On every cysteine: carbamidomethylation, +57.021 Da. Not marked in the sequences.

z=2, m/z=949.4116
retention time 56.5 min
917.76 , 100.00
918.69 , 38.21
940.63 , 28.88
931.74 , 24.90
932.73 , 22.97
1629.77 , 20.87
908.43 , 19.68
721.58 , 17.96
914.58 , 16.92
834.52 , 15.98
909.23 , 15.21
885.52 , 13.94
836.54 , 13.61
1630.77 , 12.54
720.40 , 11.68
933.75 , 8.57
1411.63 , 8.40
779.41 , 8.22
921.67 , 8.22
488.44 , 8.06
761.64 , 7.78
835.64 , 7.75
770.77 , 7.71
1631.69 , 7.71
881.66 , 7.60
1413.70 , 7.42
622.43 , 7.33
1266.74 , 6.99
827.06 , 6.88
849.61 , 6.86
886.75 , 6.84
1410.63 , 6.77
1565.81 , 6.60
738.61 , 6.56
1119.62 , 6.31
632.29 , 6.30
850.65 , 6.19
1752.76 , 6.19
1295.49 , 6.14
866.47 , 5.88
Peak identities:
940.63	precursor-H2O^2+
1629.77	y13
908.43	b7
1630.77	y13 isotope
779.41	b6
488.44	y4
1413.70	y11
1266.74	y10
827.06	b13^2+
1410.63	b11
1119.62	y9
632.29	b5
1295.49	b10
Candidates, best first:
* HMSEFM[Oxidation]ECNLDELVK (0.99)
Molecular formula: C79H124N20O28S3
Theoretical neutral mass: 1896.8056 Da
Share of listed intensity explained: 26%
Bond coverage: 8 of 14
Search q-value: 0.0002
Source protein: Proteasome subunit alpha type-1 (Psma1, Q9R1P4)
Position in protein: 175-189
Species: Mus musculus
Measured neutral mass: 1896.809 Da

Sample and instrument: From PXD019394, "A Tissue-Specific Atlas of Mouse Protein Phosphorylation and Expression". Species: Mus musculus. Sample conditions: run type: fraction series; material: brain; extract: whole proteome, in-gel tryptic digest; fraction: 10. Protein digestion was performed with trypsin. Peptides were fragmented with CID and the spectra were recorded on LTQ Orbitrap. Fragment m/z values are accurate only to about 0.5.